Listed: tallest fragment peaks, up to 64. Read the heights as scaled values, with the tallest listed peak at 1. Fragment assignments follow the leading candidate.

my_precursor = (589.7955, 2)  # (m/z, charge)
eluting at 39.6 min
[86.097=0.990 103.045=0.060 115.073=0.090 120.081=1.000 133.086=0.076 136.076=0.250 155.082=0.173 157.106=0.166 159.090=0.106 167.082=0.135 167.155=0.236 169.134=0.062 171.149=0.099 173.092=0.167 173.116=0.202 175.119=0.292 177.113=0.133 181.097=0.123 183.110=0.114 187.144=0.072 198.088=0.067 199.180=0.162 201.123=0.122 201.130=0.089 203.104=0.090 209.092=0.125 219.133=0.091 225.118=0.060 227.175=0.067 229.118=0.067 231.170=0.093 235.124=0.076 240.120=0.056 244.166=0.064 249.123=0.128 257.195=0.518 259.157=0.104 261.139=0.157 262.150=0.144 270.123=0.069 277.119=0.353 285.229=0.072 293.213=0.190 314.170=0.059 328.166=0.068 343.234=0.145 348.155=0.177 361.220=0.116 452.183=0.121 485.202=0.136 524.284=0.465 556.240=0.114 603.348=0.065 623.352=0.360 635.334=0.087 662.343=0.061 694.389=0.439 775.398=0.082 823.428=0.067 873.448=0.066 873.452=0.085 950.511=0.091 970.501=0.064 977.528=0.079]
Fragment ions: 175.119 y1 +R | 262.150 y2 +S | 361.220 y3 +V | 524.284 y4 +Y | 623.352 y5 +V | 694.389 y6 +A | 823.428 y7 +E | 970.501 y8 +F | 209.092 b2 +[-17.0265]-QP | 485.202 b4 +FE | 556.240 b5 +A | 181.097 a2 | 328.166 a3 | 348.155 internal-FEA | 120.081 immonium F | 136.076 immonium Y
Call: [-17.0265]-QPFEAVYVSR, 99%
Chemical formula: C55H79N13O16
Theoretical neutral mass: 1177.5768 Da
Error: -0.3 ppm
Share of listed intensity explained: 38%
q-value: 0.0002
Neutral mass: 1177.576 Da

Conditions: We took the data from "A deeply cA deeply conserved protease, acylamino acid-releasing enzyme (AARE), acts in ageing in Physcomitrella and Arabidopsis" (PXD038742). The proteins underwent trypsin digestion. Instrument for these spectra: Q Exactive.